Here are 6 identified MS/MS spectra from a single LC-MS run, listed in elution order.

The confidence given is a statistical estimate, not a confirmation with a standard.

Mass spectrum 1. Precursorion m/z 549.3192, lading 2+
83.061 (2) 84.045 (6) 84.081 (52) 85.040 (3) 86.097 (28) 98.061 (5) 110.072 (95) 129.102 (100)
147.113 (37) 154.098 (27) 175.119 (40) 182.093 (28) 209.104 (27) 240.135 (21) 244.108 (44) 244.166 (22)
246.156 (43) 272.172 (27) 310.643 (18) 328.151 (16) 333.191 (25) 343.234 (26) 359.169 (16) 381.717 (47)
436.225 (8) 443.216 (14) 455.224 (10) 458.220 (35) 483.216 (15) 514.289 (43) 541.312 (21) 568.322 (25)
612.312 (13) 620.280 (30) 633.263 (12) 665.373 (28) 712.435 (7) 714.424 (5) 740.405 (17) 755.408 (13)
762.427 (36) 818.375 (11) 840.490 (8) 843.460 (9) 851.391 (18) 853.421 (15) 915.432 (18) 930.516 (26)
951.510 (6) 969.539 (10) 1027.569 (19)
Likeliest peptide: KEQAAQVPVK
Estimated confidence: 0.90
Modified residues: none; Explained intensity: 23%; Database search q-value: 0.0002; From protein: Protein PRRC2B (Prrc2b, Q7TPM1)
Explained peaks: {"129.102": "y(1)-H2O", "84.081": "Imm-K-NH3", "147.113": "y(1)", "343.234": "y(3)", "240.135": "b(2)-H2O", "755.408": "b(7)", "969.539": "y(9)", "840.490": "y(8)", "712.435": "y(7)", "84.045": "Imm-E-H2O"}
Likely interfering peptide: HAHHHPPAPPPAAGPR (3+, m/z 549.62): y(1) 175.119, b(2) 209.104, y(2) 272.172, y(6) 568.322, b(5) 620.280, y(7) 665.373, y(8) 762.427, y(10) 930.516, y(11) 1027.569

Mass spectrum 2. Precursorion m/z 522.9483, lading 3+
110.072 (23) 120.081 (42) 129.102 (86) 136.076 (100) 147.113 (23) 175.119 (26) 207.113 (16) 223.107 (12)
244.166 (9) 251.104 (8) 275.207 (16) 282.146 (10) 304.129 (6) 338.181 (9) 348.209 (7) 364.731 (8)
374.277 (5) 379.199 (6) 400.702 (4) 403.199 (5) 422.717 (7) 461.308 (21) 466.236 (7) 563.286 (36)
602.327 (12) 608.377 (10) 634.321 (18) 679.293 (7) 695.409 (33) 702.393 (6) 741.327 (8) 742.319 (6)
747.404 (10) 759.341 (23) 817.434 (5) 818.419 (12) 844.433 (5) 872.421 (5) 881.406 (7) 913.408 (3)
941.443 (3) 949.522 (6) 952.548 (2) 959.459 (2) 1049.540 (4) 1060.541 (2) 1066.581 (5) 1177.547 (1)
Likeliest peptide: YSIHNSGISFSVKK
Estimated confidence: 0.99
Modified residues: none; Explained intensity: 69%; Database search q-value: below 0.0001; From protein: DNA mismatch repair protein Mlh1 (Mlh1, Q9JK91)
Explained peaks: {"136.076": "Imm-Y", "129.102": "y(1)-H2O", "120.081": "Imm-F", "695.409": "y(6)", "110.072": "Imm-H", "147.113": "y(1)", "759.341": "b(7)", "461.308": "y(4)", "275.207": "y(2)", "602.327": "y(11)^2+", "223.107": "a(2)", "608.377": "y(5)", "338.181": "internal SIH", "251.104": "b(2)", "741.327": "b(7)-H2O", "348.209": "y(6)^2+", "742.319": "b(7)-NH3", "702.393": "y(13)^2+", "374.277": "y(3)", "872.421": "b(8)", "844.433": "a(8)", "1066.581": "y(10)", "941.443": "b(9)-H2O", "959.459": "b(9)", "952.548": "y(9)"}
Likely interfering peptide: M[Oxidation]QKEITALAPSTMK (3+, m/z 522.27): y(3) 379.199, y(4) 466.236, y(5) 563.286, y(6) 634.321, y(7) 747.404

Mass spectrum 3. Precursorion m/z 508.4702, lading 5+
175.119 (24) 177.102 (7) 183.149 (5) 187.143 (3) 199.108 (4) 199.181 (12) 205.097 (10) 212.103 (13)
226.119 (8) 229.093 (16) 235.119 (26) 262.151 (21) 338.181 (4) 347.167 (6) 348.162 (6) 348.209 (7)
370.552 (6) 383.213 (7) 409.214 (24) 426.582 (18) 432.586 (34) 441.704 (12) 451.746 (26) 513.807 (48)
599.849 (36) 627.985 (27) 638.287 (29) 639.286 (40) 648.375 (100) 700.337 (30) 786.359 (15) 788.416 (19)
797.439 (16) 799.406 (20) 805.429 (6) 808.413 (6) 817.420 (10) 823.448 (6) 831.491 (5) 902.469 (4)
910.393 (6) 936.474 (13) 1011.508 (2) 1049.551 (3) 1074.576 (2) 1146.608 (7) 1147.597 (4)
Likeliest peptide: GVPHLYPEGVSKQPLHVSTEAHR
Estimated confidence: 0.90
Modified residues: none; Explained intensity: 15%; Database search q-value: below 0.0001; From protein: Protein TANC1 (Tanc1, Q0VGY8)
Explained peaks: {"700.337": "y(6)", "175.119": "y(1)", "799.406": "y(7)", "936.474": "y(8)", "1146.608": "y(10)", "383.213": "y(3)", "823.448": "y(15)^2+", "1049.551": "b(10)", "1074.576": "y(19)^2+"}

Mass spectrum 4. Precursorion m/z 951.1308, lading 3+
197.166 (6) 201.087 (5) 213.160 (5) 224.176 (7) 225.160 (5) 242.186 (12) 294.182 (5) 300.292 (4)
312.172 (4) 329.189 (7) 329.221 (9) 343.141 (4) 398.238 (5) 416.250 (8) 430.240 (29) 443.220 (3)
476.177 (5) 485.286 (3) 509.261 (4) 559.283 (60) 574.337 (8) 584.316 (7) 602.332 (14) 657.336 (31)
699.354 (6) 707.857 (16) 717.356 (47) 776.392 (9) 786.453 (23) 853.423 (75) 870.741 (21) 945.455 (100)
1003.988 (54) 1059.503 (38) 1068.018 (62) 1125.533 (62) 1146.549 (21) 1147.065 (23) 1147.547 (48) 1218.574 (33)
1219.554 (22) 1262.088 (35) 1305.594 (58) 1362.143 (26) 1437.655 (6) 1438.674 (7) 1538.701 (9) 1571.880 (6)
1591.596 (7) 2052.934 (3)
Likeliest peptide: KLSSWDQAETPGHTPSLRWDETPGR
Estimated confidence: 0.99
Modified residues: none; Explained intensity: 86%; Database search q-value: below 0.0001; From protein: Splicing factor 3B subunit 1 (Sf3b1, Q99NB9)
Explained peaks: {"945.455": "p-NH3^3+", "853.423": "y(15)^2+", "1125.533": "y(20)^2+", "1068.018": "y(19)^2+", "559.283": "y(5)", "1305.594": "y(23)^2+", "1003.988": "y(18)^2+", "717.356": "b(6)", "1059.503": "y(19)-NH3^2+", "1262.088": "b(22)^2+", "1218.574": "y(21)^2+", "657.336": "y(11)^2+", "430.240": "y(4)", "1362.143": "y(24)^2+", "1147.065": "b(20)^2+", "1146.549": "b(10)", "870.741": "y(23)^3+", "707.857": "y(12)^2+", "602.332": "b(5)", "242.186": "b(2)", "776.392": "y(13)^2+", "1538.701": "b(14)", "329.221": "b(3)", "574.337": "a(5)", "416.250": "b(4)", "329.189": "y(3)", "584.316": "b(5)-H2O", "224.176": "b(2)-H2O", "699.354": "b(6)-H2O", "1437.655": "b(13)", "225.160": "b(2)-NH3", "398.238": "b(4)-H2O", "476.177": "internal SSWD", "201.087": "internal AE", "312.172": "y(3)-NH3"}

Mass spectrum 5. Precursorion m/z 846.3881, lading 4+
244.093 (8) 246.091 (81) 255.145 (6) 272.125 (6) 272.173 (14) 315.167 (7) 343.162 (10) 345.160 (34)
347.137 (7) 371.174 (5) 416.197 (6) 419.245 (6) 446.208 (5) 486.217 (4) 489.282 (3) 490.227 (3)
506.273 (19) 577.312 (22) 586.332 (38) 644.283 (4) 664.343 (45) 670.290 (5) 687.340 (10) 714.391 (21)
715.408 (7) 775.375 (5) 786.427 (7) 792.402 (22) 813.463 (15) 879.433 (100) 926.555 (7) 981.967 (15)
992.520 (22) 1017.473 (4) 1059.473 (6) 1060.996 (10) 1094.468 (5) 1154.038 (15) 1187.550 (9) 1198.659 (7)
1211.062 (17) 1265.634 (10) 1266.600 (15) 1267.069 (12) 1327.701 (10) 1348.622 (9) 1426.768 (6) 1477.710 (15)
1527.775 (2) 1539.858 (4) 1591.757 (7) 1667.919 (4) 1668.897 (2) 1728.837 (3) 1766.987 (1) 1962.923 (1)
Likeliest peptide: MNVAGDVFQNGESAPHHNPDSWISQSASFPR
Estimated confidence: 0.99
Modified residues: none; Explained intensity: 69%; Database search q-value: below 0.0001; From protein: Zinc finger MYM-type protein 2 (Zmym2, Q9CU65)
Explained peaks: {"879.433": "y(8)", "246.091": "b(2)", "664.343": "y(6)", "345.160": "b(3)", "792.402": "y(7)", "992.520": "y(9)", "577.312": "y(5)", "506.273": "y(4)", "1211.062": "y(22)^2+", "1477.710": "y(13)", "1154.038": "y(21)^2+", "981.967": "y(17)^2+", "272.173": "y(2)", "1265.634": "y(11)", "1060.996": "y(19)^2+", "343.162": "internal VAGD", "1348.622": "y(24)^2+", "244.093": "internal AGD", "1591.757": "y(14)", "416.197": "b(4)", "255.145": "y(2)-NH3", "419.245": "y(3)", "272.125": "internal GDV", "1094.468": "b(21)-NH3^2+", "670.290": "b(7)-NH3", "775.375": "y(7)-NH3", "1962.923": "y(17)"}

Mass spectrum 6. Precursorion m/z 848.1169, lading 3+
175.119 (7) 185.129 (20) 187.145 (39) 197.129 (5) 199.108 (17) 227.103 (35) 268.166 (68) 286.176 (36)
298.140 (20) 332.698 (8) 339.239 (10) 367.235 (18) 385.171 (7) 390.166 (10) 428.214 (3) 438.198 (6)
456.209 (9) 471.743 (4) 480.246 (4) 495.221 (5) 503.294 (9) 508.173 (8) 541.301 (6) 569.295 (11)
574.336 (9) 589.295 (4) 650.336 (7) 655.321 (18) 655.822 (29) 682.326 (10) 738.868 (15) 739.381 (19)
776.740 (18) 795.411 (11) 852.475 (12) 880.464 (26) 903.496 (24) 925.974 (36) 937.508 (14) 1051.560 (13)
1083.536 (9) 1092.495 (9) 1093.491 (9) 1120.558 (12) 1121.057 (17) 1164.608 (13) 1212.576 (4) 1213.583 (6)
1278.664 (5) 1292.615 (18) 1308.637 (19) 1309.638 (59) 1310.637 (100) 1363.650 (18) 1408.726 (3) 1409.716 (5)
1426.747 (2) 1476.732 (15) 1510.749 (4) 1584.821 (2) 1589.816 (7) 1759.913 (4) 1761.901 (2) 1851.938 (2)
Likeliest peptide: TIPEASALGLILADSDEASGKGSLAR
Estimated confidence: 0.90
Modified residues: none; Explained intensity: 29%; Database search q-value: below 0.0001; From protein: PAN2-PAN3 deadenylation complex catalytic subunit Pan2 (Pan2, Q8BGF7)
Explained peaks: {"187.145": "a(2)", "880.464": "y(18)^2+", "298.140": "internal PEA", "776.740": "y(24)^3+", "1363.650": "y(14)", "1292.615": "y(13)", "738.868": "y(15)^2+", "1476.732": "y(15)", "1051.560": "y(22)^2+", "1164.608": "y(24)^2+", "795.411": "y(16)^2+", "569.295": "internal PEASAL", "682.326": "y(14)^2+", "503.294": "y(5)", "456.209": "internal PEASA", "175.119": "y(1)", "1589.816": "y(16)", "385.171": "internal PEAS", "197.129": "b(2)-H2O", "589.295": "y(12)^2+", "1759.913": "y(18)"}

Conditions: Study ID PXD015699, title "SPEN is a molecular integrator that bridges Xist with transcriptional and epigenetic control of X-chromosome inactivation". Source organism: Mus musculus. Recorded for this sample: material: nuclear extract; extract: GFP-trap immunoprecipitate. Proteolysis was carried out with trypsin. Instrument: Q Exactive HF-X (fragmentation by HCD).